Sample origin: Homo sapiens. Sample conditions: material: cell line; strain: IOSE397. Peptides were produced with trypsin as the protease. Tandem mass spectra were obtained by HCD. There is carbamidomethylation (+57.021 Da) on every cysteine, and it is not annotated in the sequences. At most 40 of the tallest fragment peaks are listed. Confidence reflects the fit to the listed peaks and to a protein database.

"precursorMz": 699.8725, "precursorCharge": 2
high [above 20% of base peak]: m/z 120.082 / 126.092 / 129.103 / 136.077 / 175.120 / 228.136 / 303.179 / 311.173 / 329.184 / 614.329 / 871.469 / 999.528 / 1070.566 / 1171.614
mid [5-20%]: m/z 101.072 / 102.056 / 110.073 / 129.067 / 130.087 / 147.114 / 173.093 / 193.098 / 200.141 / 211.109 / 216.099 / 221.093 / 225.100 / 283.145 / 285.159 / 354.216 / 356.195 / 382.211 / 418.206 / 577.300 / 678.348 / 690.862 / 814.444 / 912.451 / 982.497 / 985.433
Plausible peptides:
* [Acetyl]-GKTAQGLSPVDQR: 0.98
Mods: acetylation on the N-terminus; Formula: C58H99N19O21; Calculated monoisotopic mass: 1397.7263 Da; Precursor error: +3.0 ppm; Share of listed intensity explained: 64%; Bonds covered: 9 of 12; Protein's organism: Homo sapiens; Observed mass: 1397.730 Da; Residues whose order the peaks leave open: G1-K2, L7-S8, P9-V10
Assignments:
- 101.072: immonium Q
- 173.093: int(TA)
- 175.120: y(1)
- 200.141: a(2)
- 211.109: b(2)-NH3
- 228.136: b(2)
- 303.179: y(2)
- 311.173: b(3)-H2O
- 329.184: b(3)
- 382.211: b(4)-H2O
- 418.206: y(3)
- 577.300: y(11)-H2O 2+
- 614.329: y(5)
- 814.444: y(7)
- 871.469: y(8)
- 982.497: y(9)-NH3
- 999.528: y(9)
- 1070.566: y(10)
- 1171.614: y(11)